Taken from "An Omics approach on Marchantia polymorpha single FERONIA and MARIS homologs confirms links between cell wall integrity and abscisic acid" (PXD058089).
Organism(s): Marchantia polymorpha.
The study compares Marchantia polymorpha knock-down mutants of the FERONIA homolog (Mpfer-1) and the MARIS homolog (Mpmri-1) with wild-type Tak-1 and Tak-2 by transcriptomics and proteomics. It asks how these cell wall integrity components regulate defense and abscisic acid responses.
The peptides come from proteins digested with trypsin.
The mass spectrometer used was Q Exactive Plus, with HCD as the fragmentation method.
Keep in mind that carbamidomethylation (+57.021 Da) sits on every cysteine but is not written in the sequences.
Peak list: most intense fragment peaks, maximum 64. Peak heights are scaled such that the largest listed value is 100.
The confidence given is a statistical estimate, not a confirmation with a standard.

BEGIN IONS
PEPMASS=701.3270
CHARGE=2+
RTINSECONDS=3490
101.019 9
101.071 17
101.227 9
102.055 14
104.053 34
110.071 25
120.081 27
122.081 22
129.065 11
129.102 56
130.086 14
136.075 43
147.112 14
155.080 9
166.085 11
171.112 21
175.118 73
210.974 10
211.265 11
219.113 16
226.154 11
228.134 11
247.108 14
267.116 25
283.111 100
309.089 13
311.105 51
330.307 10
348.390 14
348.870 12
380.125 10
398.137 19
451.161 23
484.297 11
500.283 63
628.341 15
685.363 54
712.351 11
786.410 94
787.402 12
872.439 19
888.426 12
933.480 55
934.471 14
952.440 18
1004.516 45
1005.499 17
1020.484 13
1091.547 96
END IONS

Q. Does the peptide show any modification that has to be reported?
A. Yes, specifically oxidation on M1.

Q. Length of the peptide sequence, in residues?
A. Length: 12 residues.

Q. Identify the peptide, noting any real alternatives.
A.
#1 M[Oxidation]YSAFTGQPVER | high, 99%

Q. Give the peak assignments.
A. imm Q at 101.071, imm E at 102.055, imm M at 104.053, imm F at 120.081, imm Y at 136.075, y1+ at 175.118, int AF at 219.113, b2-CH4SO+ at 247.108, a2+ at 283.111, b2+ at 311.105, b3-H2O+ at 380.125, b3+ at 398.137, b4-H2O+ at 451.161, y4+ at 500.283, y5+ at 628.341, y6+ at 685.363, y7+ at 786.410, y8+ at 933.480, y9+ at 1004.516, y10+ at 1091.547